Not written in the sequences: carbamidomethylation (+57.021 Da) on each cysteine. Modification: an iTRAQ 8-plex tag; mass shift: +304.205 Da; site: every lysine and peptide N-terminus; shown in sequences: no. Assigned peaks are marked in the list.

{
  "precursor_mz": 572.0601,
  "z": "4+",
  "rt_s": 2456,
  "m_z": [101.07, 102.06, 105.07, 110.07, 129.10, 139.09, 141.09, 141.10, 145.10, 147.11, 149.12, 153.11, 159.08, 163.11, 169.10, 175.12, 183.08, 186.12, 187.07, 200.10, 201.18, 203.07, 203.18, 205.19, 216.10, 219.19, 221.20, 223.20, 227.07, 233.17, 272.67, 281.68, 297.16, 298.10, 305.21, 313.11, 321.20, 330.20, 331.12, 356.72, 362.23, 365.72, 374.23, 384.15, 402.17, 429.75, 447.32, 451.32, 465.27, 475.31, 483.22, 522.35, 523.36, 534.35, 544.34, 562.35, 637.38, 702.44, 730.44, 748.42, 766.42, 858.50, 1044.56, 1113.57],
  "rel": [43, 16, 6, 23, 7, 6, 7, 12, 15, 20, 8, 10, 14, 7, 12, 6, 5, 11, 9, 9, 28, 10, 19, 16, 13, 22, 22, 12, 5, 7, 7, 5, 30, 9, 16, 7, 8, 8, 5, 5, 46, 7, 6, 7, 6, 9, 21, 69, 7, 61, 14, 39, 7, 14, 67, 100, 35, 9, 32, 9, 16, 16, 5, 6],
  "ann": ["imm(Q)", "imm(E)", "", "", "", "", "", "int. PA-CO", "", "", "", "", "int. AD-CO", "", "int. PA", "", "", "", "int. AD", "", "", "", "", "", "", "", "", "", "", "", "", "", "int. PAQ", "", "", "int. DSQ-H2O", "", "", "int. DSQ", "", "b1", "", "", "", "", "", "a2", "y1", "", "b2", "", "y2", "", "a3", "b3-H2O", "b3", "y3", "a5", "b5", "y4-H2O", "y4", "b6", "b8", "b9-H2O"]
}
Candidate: GLSPAQADSQFLEN(deam)AK
Estimated probability: 0.99
Modified residues: deamidation on N14 | Calculated mass: 2284.2160 Da | Backbone bonds with an ion: 10 of 15

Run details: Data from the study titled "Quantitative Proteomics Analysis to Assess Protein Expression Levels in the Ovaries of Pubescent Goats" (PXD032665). Taxonomy: Capra hircus. Recorded for this sample: strain: Anhui white goat; material: ovary; itraq mix: prepubertal and pubertal ovaries. The enzyme used for digestion was trypsin. Measurements were performed with Q Exactive HF as the instrument.